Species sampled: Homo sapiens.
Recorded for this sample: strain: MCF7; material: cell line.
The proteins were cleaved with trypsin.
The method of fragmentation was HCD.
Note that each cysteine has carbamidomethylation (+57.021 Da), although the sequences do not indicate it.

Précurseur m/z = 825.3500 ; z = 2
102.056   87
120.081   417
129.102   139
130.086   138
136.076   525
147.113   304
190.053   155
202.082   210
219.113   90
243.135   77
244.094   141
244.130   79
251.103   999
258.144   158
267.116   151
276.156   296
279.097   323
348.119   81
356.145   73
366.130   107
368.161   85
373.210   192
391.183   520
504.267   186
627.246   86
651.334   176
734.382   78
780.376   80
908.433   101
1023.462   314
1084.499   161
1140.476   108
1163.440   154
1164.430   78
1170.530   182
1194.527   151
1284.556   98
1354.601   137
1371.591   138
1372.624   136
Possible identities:
#1 DYSNFDQEFLN[Deamidated]EK 99%
PTMs: deamidation on N11 | Chemical formula: C73H100N16O28 | Monoisotopic mass: 1648.6893 Da | Precursor mass error: -2.3 ppm | Matched intensity: 74% | Backbone bonds with an ion: 11 of 12 | Protein match: Protein kinase C delta type (PRKCD, Q05655) | Species: Homo sapiens
Assignments: 251.103 is a(2); 136.076 is Imm-Y; 391.183 is y(3); 120.081 is Imm-F; 279.097 is b(2); 1023.462 is y(8); 147.113 is y(1); 276.156 is y(2); 202.082 is internal SN; 504.267 is y(4); 1170.530 is y(9); 651.334 is y(5); 258.144 is y(2)-H2O; 244.094 is internal DQ; 129.102 is y(1)-H2O; 1371.591 is y(11); 130.086 is y(1)-NH3; 366.130 is b(3); 908.433 is y(7); 102.056 is Imm-E; 627.246 is b(5); 348.119 is b(3)-H2O; 780.376 is y(6)